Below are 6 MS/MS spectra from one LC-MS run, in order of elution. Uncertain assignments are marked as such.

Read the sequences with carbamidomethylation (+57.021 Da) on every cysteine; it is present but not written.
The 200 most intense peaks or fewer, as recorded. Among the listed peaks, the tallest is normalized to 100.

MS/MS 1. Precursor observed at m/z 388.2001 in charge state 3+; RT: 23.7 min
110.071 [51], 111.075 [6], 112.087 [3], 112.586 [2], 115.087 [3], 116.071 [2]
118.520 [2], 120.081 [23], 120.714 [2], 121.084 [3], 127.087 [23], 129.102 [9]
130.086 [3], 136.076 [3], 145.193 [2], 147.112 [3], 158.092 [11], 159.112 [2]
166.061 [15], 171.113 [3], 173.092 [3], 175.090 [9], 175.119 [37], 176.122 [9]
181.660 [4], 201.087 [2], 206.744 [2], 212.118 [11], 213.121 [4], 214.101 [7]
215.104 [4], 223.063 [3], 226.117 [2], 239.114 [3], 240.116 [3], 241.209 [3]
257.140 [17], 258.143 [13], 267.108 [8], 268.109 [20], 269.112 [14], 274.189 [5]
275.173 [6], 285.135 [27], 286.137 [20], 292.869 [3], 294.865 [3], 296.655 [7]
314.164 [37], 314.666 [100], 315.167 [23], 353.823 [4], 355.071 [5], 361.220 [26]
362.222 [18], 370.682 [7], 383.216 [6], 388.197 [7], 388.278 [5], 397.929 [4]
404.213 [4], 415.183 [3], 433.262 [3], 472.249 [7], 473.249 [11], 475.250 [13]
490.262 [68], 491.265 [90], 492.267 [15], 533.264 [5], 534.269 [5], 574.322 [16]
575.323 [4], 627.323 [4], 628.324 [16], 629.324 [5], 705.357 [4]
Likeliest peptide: no reliable match

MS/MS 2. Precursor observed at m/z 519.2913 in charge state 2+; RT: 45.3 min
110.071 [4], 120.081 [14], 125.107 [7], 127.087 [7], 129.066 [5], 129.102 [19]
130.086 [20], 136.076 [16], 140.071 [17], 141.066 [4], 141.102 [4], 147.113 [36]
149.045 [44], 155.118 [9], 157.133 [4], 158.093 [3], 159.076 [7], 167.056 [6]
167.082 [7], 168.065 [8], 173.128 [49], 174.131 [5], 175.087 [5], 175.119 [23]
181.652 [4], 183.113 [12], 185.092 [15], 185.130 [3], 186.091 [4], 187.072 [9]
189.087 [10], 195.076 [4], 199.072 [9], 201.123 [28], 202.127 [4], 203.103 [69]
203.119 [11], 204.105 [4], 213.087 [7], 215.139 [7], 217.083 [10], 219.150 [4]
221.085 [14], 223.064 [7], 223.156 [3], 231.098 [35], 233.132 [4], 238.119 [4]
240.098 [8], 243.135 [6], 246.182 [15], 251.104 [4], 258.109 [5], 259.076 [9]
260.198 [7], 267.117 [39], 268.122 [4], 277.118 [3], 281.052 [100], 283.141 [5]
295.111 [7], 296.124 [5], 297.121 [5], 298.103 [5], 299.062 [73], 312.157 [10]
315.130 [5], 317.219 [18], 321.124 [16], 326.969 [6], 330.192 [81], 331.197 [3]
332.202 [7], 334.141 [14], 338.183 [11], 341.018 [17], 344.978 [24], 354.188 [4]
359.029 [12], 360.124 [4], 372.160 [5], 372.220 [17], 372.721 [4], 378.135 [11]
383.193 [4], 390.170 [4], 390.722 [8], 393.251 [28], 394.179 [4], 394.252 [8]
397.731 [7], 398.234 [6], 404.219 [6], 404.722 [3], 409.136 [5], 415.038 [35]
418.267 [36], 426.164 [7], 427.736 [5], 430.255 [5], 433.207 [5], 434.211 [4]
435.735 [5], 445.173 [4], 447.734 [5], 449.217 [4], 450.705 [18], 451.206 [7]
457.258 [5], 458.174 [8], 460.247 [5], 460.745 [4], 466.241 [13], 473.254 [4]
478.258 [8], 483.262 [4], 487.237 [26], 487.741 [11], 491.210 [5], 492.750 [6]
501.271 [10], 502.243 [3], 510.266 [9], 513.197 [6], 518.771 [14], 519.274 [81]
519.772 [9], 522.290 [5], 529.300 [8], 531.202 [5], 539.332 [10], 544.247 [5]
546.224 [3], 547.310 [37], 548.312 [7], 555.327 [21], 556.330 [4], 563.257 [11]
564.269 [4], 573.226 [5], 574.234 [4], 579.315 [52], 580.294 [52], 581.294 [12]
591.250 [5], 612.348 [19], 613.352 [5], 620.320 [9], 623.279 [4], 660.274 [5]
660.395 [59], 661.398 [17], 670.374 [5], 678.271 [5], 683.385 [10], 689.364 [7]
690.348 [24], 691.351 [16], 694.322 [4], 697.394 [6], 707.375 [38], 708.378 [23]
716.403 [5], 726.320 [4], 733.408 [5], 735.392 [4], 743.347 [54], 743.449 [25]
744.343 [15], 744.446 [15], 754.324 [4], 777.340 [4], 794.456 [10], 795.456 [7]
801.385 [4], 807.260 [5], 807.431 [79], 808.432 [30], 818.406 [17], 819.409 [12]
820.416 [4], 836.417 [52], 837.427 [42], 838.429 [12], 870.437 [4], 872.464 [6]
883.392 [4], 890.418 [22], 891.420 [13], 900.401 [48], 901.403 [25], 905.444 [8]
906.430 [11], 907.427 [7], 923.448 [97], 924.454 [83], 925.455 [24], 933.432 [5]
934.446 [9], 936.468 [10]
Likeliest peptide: LSGPAGPPSVR
Est. probability: 90%
Error: +1.4 ppm
Matched intensity: 7%
Backbone bonds with an ion: 6 of 10
Protein match: Sulfate transport system permease protein CysT (cysT, P71745)
Location: 18-28
Ion assignments: 158.093 [y1-NH3], 173.128 [a2], 174.131 [a2 M+1], 175.119 [y1], 183.113 [b2-H2O], 201.123 [b2], 202.127 [b2 M+1], 390.722 [y8(2+)], 483.262 [b6], 555.327 [y5], 556.330 [y5 M+1], 612.348 [y6], 613.352 [y6 M+1], 683.385 [y7]
Likely interfering peptide: TEM[+15.9949]LETGLK, 2+, precursor 519.26. Ions: 147.113 [y1], 231.098 [b2], 260.198 [y2], 317.219 [y3], 378.135 [b3], 418.267 [y4], 547.310 [y5], 660.395 [y6], 807.431 [y7], 891.420 [b8], 936.468 [y8]

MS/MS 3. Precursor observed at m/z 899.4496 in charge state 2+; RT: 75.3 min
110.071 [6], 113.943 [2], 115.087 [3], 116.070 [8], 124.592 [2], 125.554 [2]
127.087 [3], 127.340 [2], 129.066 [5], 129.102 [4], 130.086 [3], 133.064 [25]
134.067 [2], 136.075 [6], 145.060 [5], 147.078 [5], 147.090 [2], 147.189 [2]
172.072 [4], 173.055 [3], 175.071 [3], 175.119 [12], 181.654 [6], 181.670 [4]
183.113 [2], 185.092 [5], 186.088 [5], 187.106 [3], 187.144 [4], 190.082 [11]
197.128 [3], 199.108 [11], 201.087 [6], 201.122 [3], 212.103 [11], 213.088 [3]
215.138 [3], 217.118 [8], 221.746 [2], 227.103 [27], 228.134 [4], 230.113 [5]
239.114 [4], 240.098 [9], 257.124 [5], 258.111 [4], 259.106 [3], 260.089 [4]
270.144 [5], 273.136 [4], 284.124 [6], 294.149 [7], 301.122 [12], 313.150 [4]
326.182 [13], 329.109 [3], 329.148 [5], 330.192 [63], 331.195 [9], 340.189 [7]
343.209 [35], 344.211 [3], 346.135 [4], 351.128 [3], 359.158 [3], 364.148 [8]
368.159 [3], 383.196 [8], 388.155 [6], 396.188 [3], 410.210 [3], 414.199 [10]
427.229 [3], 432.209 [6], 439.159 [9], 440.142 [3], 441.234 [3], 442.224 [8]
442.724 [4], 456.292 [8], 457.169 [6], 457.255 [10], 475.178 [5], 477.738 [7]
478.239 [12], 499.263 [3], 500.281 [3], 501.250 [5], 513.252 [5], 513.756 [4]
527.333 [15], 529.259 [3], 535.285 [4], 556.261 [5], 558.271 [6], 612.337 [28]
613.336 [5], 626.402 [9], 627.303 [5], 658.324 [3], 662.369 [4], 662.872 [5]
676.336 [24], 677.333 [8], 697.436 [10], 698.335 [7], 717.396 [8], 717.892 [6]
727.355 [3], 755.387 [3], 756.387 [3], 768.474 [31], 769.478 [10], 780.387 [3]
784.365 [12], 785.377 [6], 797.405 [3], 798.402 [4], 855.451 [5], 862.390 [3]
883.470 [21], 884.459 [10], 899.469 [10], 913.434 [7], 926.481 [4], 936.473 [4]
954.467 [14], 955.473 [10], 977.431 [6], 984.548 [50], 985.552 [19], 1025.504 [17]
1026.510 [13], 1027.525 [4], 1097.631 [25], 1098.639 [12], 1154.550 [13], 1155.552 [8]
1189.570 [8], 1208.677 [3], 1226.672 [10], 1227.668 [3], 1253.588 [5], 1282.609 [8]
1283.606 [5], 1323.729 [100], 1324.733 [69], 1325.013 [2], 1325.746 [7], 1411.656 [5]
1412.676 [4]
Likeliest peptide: unknown
A peptide near this m/z would explain some peaks: HYSLGPEVAAEQQVATP, 2+, precursor 898.94. Ions: 116.070 [y1], 217.118 [y2], 558.271 [b5], 784.365 [b7], 954.467 [b9], 1025.504 [b10], 1154.550 [b11], 1282.609 [b12]

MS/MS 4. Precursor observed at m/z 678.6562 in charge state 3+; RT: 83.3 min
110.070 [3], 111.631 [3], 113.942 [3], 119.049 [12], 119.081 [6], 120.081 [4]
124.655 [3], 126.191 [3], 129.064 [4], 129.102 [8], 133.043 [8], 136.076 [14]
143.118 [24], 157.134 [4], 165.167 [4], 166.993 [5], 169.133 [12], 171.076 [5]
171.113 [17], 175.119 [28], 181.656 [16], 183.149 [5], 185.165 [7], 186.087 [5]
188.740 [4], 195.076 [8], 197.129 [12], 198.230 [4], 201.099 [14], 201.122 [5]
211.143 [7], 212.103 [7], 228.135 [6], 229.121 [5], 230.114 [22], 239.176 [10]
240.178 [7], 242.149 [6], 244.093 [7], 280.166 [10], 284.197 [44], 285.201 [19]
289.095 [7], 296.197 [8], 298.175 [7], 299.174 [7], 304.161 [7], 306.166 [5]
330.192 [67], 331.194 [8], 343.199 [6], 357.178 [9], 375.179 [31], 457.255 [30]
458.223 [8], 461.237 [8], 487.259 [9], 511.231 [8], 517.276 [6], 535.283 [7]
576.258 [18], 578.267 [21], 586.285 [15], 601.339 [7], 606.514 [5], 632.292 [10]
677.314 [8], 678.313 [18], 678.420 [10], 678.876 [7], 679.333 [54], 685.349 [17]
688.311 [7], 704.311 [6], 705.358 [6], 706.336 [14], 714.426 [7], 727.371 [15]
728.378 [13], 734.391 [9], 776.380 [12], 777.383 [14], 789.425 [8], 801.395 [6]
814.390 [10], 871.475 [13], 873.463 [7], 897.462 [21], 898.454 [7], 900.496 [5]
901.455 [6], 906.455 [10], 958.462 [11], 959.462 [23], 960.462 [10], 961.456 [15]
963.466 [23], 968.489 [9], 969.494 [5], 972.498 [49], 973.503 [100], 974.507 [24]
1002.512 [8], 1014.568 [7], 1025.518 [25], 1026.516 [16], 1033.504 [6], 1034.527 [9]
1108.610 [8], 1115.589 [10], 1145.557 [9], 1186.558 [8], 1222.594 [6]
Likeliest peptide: unassigned
A peptide near this m/z would explain some peaks: GLLVPVVTDAQDK, 2+, precursor 677.88. Ions: 171.113 [b2], 284.197 [b3], 461.237 [y4], 677.314 [y6], 776.380 [y7], 972.498 [y9]

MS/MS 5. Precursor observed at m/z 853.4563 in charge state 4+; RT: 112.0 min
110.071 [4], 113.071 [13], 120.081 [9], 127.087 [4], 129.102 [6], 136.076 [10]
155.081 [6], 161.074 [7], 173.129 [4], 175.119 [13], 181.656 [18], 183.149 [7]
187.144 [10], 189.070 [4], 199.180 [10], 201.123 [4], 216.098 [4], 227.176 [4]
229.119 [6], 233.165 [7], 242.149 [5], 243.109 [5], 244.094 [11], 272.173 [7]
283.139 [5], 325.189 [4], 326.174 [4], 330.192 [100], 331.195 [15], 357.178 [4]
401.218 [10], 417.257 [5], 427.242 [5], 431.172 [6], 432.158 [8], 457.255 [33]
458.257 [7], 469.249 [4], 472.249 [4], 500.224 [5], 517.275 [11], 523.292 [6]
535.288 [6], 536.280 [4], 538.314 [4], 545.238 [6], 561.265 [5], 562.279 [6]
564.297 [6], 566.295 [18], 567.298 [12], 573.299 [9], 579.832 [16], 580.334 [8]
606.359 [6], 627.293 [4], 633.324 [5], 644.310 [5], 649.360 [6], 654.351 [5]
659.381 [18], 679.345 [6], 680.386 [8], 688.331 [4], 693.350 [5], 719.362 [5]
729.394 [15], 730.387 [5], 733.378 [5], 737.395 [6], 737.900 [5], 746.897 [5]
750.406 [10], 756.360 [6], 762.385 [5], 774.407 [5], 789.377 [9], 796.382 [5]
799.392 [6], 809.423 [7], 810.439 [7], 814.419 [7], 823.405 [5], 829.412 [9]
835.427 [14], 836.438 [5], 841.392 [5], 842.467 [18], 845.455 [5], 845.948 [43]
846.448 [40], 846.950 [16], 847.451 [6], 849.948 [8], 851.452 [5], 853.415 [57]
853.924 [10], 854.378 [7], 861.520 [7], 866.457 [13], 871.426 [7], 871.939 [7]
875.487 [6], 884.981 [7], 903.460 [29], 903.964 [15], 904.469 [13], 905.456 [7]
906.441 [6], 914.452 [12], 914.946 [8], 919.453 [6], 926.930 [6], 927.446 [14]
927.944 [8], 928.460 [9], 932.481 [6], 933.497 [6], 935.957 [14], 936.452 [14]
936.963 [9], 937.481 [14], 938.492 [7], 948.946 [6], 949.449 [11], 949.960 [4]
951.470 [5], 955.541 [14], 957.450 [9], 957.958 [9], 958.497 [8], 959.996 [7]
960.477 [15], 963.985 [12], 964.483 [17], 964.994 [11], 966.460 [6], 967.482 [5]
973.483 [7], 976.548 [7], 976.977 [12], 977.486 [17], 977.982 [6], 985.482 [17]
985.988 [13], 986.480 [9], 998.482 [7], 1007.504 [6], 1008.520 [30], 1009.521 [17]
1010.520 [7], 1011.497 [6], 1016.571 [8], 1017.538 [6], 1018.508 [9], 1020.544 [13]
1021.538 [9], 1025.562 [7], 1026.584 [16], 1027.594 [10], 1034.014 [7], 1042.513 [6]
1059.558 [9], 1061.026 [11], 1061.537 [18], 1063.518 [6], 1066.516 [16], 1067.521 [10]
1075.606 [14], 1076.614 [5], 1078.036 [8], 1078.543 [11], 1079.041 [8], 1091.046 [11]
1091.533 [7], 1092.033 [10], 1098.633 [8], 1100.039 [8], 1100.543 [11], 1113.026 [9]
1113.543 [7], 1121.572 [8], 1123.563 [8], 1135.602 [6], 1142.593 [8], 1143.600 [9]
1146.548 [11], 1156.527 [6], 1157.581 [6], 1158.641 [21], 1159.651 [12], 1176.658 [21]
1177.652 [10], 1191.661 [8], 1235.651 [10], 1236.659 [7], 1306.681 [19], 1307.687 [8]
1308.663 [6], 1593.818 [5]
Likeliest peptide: ILELHPTATVTISDLDPTSVANIAAGELGTHPR with an M+1 precursor
Est. probability: 90%
Matched intensity: 27%
Backbone bonds with an ion: 21 of 32
Ion assignments: 110.071 [imm(H)], 175.119 [y1], 199.180 [a2], 227.176 [b2], 272.173 [y2], 357.178 [GELG internal], 469.249 [y9(2+)], 538.314 [b10(2+)], 564.297 [y17(3+)], 579.832 [b11-H2O(2+)], 580.334 [b11-H2O(2+) M+1], 606.359 [b5], 680.386 [y6], 737.395 [b14-H2O(2+)], 737.900 [b14-H2O(2+) M+1], 746.897 [y15(2+)], 809.423 [y7], 845.948 [y17(2+)], 846.448 [y17(2+) M+1], 846.950 [y17(2+) M+2], 847.451 [y17(2+) M+3], 851.452 [b16-H2O(2+)], 866.457 [y8], 875.487 [b8], 903.460 [y18(2+)], 903.964 [y18(2+) M+1], 904.469 [y18(2+) M+2], 937.481 [y9], 938.492 [y9 M+1], 951.470 [y19-NH3(2+)], 959.996 [y19(2+)], 976.548 [b9], 1008.520 [y10], 1009.521 [y10 M+1], 1010.520 [y10 M+2], 1061.026 [y21(2+)], 1075.606 [b10], 1076.614 [b10 M+1], 1158.641 [b11-H2O], 1159.651 [b11-H2O M+1], 1176.658 [b11], 1177.652 [b11 M+1], 1235.651 [y12], 1236.659 [y12 M+1], 1306.681 [y13], 1307.687 [y13 M+1], 1593.818 [y16]

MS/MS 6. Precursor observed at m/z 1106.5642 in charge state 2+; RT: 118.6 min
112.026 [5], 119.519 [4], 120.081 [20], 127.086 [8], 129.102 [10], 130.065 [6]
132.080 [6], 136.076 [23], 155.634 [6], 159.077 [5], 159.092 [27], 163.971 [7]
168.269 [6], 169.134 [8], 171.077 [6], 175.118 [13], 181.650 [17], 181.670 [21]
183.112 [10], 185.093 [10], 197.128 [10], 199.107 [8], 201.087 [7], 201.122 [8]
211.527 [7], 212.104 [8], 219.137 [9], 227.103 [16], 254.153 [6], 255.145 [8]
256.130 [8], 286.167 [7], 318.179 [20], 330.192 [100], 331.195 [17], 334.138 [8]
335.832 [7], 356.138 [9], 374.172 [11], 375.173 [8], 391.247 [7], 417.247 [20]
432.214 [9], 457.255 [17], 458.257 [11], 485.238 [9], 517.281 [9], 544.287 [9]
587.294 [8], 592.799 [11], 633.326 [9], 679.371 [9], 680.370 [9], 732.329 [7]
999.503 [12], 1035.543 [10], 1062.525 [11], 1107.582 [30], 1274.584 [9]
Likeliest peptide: none found

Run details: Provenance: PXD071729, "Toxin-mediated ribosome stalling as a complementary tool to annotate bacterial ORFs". The sample was taken from Mycobacterium tuberculosis H37Rv. Enzymatic digestion was performed using trypsin. Instrument of acquisition: Orbitrap Eclipse.